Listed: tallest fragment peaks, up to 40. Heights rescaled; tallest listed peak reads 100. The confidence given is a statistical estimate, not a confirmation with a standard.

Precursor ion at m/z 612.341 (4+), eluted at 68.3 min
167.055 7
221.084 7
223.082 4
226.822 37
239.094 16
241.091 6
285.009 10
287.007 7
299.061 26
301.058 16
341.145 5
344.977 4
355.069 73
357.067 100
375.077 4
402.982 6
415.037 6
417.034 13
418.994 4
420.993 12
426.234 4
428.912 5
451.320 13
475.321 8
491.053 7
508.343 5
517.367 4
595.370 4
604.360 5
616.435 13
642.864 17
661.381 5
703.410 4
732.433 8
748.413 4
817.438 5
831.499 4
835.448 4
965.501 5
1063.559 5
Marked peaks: 451.320 = y1, 508.343 = y2, 595.370 = y3, 732.433 = y4, 831.499 = y5, 642.864 = y9²⁺, 428.912 = y9³⁺, 475.321 = b2, 604.360 = b3, 661.381 = b4, 748.413 = b5, 835.448 = b6, 1063.559 = b8, 817.438 = b6-H2O
Possible sequences:
* (tmtpro)-GIEGSSLDVPENIVHSGK(tmtpro) (99%)
Molecular formula: C94[13C]14H178N24[15N]4O35 | Theoretical neutral mass: 2445.3360 Da | Backbone bonds with an ion: 12 of 17 | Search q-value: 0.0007 | Observed mass: 2445.335 Da | Order not fixed by the main ion series: G1-I2, L7-D8, P10-I13

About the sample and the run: The proteins had been digested by trypsin. Instrument = Orbitrap Fusion Lumos.